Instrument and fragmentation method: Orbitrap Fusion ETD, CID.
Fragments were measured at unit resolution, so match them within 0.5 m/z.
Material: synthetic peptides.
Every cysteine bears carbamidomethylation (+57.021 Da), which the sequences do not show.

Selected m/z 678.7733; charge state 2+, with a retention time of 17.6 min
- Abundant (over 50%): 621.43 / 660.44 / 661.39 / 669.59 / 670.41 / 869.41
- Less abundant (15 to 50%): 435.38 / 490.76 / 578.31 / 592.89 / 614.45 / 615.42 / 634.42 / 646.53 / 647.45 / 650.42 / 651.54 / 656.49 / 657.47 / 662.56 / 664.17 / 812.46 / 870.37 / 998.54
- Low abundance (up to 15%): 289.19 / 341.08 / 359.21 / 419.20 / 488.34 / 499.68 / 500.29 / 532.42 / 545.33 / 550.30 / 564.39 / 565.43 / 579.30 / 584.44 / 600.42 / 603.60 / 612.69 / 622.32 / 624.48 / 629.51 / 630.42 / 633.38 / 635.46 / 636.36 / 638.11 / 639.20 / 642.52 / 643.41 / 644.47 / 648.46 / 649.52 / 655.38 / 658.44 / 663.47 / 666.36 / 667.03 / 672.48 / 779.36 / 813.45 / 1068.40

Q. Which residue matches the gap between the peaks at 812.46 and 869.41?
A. The match is glycine (G): gap 56.95, residue mass 57.02.

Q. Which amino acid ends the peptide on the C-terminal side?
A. That is arginine (R).

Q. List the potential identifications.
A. {"DGWEGPHCENR": "99%"}

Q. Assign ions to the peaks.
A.
289.19  y2
578.31  y4
812.46  y6
869.41  y7
435.38  y7++
998.54  y8
592.89  y9++
621.43  y10++
359.21  b3
488.34  b4
545.33  b5
642.52  b6
779.36  b7
1068.40  b9
341.08  b3-H2O
624.48  b6-H2O
669.59  p-H2O++
579.30  y4 M+1
813.45  y6 M+1
870.37  y7 M+1